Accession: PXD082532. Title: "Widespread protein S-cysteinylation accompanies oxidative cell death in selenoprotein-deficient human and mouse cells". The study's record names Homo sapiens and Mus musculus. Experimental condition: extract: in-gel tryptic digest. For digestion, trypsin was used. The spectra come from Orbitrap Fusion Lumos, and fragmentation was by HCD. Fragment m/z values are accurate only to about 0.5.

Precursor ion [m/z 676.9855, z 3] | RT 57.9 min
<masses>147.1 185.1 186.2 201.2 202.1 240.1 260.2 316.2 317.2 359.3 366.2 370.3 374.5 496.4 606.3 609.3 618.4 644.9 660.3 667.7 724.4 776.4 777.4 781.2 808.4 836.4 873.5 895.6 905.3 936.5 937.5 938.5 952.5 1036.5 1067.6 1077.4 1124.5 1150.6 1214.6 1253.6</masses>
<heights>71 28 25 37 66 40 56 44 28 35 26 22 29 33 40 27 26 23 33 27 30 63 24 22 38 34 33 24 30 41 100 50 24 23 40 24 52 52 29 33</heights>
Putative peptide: [Gln->pyro-Glu]-QQTQHAVEGDC[Nethylmaleimide]DIHVLK
Probability: 99%
PTMs: cyclisation to pyroglutamate on the N-terminus and N-ethylmaleimide on C11
Precursor mass error: -1.2 ppm
Cleavages seen: 13 of 16
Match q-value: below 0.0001
Neutral mass: 2027.935 Da
Order not fixed by the main ion series: Q1-Q2, T3-Q4, A6-V7
Ions assigned: [(147.1, "y1"), (240.1, "b2"), (260.2, "y2"), (359.3, "y3"), (496.4, "y4"), (606.3, "b5"), (609.3, "y5"), (618.4, "y10-H2O++"), (660.3, "b6-NH3"), (724.4, "y6"), (776.4, "b7"), (777.4, "b7 isotope"), (781.2, "y13++"), (895.6, "y15++"), (905.3, "b8"), (952.5, "y7"), (1067.6, "y8"), (1077.4, "b10"), (1124.5, "y9"), (1253.6, "y10")]